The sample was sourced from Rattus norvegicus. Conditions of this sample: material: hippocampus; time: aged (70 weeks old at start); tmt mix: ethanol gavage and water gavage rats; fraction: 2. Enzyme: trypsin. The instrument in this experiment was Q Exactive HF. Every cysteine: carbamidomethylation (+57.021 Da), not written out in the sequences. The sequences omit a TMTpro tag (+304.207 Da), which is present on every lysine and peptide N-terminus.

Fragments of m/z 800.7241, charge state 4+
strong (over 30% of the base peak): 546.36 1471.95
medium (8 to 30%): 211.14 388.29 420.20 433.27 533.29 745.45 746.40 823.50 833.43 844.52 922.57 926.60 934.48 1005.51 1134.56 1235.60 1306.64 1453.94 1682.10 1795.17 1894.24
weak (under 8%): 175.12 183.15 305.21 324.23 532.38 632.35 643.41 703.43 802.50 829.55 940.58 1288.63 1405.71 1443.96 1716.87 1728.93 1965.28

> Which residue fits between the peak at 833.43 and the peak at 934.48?
A residue mass of 101.05, that of threonine (T), matches the observed gap of 101.05.

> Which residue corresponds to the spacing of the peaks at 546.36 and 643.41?
Gap of 97.05 observed, consistent with residue mass 97.05 for proline (P).

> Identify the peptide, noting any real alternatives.
QLPPTVVKPIIVATEATSNVLGGMR
Posterior probability: 0.99

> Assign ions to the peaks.
175.12 [y1], 183.15 [internal-LP-CO], 211.14 [internal-LP], 305.21 [whole tag], 324.23 [internal-PII], 420.20 [y4], 433.27 [b1], 532.38 [internal-VK], 533.29 [y5], 546.36 [b2], 632.35 [y6], 643.41 [b3], 746.40 [y7], 823.50 [b5-H2O], 829.55 [internal-PTVVK], 833.43 [y8], 922.57 [b6-H2O], 926.60 [internal-PPTVVK], 934.48 [y9], 940.58 [b6], 1005.51 [y10], 1134.56 [y11], 1235.60 [y12], 1288.63 [y13-H2O], 1306.64 [y13], 1405.71 [y14], 1443.96 [a8], 1453.94 [b8-H2O], 1471.95 [b8], 1682.10 [b10], 1728.93 [y17], 1795.17 [b11], 1894.24 [b12], 1965.28 [b13]

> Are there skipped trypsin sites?
No, none.

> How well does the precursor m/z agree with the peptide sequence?
The m/z should be 800.7238 in theory, so the error is +0.4 ppm.

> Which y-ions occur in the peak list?
y1, y4, y5, y6, y7, y8, y9, y10, y11, y12, y13, y14 and y17.

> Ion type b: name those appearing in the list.
b1, b2, b3, b6, b8, b10, b11, b12 and b13.